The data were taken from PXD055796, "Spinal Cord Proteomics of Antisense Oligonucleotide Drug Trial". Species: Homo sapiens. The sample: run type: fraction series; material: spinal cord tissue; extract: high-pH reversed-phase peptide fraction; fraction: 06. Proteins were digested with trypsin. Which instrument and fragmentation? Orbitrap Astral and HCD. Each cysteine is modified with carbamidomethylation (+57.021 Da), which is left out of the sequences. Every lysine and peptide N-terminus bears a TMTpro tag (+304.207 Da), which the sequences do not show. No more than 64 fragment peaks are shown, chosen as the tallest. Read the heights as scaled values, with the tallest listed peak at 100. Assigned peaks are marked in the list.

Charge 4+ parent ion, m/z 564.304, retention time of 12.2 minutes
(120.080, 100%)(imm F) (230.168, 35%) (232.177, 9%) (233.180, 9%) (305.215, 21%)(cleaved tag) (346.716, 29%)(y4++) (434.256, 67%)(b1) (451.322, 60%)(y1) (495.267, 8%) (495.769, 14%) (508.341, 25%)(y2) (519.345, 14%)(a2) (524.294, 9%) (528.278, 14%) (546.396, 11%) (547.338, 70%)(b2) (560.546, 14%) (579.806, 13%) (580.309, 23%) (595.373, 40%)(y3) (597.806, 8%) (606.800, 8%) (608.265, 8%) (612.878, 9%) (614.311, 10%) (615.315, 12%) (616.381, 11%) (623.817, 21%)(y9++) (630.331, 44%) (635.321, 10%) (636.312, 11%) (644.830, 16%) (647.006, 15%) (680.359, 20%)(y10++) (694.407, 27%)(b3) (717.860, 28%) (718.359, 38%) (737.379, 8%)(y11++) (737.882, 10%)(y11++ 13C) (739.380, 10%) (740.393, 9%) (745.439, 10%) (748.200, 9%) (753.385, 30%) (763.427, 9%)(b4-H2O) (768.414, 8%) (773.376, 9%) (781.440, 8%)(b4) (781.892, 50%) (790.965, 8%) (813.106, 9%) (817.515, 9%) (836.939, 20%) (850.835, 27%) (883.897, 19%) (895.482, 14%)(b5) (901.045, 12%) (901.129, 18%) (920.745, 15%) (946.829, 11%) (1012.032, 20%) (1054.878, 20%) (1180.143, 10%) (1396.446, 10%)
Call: ELFSNLQEFAGPSGK with a sodium ion in place of a proton (+21.982 Da); the site is not settled
How sure: 90%
Next best: none close
Organism: Homo sapiens
Measured neutral mass: 2253.187 Da